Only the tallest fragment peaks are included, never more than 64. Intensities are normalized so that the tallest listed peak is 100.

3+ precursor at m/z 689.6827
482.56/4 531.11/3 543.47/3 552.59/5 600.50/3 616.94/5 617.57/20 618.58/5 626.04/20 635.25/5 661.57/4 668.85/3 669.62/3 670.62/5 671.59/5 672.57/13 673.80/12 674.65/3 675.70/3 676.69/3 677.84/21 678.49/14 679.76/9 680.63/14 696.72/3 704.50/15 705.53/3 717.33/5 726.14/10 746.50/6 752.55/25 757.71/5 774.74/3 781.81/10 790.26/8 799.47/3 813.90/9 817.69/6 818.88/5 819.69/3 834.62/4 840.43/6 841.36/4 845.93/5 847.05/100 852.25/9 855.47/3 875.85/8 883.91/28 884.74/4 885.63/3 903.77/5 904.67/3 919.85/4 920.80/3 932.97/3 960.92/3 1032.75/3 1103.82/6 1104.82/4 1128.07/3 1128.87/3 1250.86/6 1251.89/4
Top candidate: EISM(ox)AELLEAFLSGELNGK (confidence 0.90)
Modified residues: oxidation on M4
Chemical formula: C90H147N21O32S
Precursor error: +1.0 ppm
Share of listed intensity explained: 22%
Bonds covered: 7 of 18
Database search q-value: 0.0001
Observed mass: 2066.026 Da
Residues the ladder does not order: E1-L8, G14-L16, N17-K19
Labelled peaks: 617.57 y6; 618.58 y6 iso1; 626.04 b11++; 704.50 y7; 705.53 y7 iso1; 726.14 b13++; 817.69 y8; 875.85 b16++; 903.77 b8; 904.67 b8 iso1; 1032.75 b9; 1103.82 b10; 1104.82 b10 iso1; 1250.86 b11; 1251.89 b11 iso1

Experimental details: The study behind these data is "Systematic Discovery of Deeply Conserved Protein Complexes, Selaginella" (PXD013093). The sample was obtained from Selaginella moellendorffii. The sample: run type: fraction series; material: green tissue; extract: native protein extract, size exclusion chromatography; fraction: SEC fraction 26. Proteins were cut into peptides with trypsin. Instrument = Orbitrap Fusion Lumos. Low-resolution MS/MS; allow 0.5 m/z on fragment masses.